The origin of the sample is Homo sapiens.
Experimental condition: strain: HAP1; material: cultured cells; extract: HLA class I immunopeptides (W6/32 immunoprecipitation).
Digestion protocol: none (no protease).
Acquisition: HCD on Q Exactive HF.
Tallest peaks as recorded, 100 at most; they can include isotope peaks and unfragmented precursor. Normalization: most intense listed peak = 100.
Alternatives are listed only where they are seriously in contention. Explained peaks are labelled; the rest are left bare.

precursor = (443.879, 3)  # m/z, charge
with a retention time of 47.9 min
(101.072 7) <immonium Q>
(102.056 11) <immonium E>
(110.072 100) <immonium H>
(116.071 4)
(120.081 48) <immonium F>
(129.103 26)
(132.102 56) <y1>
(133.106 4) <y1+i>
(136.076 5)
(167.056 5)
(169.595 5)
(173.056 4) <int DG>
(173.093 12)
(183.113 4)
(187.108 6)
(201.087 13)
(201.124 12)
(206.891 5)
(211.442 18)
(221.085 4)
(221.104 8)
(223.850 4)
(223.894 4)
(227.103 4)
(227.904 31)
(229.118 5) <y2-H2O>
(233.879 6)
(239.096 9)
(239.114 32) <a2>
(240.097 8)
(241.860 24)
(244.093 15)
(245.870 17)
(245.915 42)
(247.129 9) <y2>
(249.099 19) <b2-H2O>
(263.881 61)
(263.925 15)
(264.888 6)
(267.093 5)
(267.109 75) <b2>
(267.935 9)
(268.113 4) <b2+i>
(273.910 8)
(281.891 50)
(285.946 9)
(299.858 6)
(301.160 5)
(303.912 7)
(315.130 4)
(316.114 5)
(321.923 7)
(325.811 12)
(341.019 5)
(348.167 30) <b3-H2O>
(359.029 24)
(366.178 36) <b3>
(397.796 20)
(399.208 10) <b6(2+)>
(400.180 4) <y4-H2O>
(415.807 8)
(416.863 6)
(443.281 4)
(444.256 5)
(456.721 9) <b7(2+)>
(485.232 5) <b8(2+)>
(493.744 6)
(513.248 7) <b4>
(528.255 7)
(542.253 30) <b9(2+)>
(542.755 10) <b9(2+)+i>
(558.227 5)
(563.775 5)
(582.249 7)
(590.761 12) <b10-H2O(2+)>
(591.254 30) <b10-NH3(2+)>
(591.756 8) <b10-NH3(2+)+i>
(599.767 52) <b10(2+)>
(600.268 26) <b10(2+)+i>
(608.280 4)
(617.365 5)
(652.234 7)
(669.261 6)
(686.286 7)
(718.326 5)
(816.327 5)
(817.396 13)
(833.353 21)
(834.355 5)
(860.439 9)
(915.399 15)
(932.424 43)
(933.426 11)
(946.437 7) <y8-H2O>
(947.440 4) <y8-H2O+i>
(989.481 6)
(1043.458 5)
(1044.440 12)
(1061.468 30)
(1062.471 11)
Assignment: HEVFQRDGNDL - 99%
Mods: none; Formula: C56H84N18O20; Calculated monoisotopic mass: 1328.6109 Da; Explained intensity: 44%; Bond coverage: 8 of 10